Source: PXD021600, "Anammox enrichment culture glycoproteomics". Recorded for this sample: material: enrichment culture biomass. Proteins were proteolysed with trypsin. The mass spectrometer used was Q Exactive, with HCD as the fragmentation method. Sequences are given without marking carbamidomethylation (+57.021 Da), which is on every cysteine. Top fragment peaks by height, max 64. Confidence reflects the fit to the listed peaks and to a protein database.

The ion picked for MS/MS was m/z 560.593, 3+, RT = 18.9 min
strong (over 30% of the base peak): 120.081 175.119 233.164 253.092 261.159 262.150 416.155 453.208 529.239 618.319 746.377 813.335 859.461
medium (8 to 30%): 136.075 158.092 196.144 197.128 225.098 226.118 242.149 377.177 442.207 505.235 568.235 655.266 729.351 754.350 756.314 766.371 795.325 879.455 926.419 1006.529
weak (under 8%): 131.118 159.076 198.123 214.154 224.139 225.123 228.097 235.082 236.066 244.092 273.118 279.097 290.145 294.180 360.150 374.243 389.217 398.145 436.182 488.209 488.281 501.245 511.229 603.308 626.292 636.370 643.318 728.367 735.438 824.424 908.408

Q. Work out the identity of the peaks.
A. Imm-Y = 136.075, y1-NH3 = 158.092, y1 = 175.119, a2 = 225.098, b2-H2O = 235.082, b2 = 253.092, y2-NH3 = 273.118, y2 = 290.145, b3-H2O = 398.145, b3 = 416.155, y3-NH3 = 436.182, y3 = 453.208, a4 = 501.245, b4-H2O = 511.229, b4 = 529.239, y4 = 568.235, b5 = 626.292, y5 = 655.266, b6 = 754.350, y6 = 756.314, y7-H2O = 795.325, y7 = 813.335, y8-H2O = 908.408, y8 = 926.419

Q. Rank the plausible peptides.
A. DHYLPQLGTSDYDR
Estimated probability: 99%
Probable second peptide in the scan: IFIQLQDSR, charge 2, m/z 560.31; its peaks: b2 = 261.159, y2 = 262.150, b3 = 374.243, y3 = 377.177, y4 = 505.235, y5 = 618.319, y6 = 746.377, y7 = 859.461, y8 = 1006.529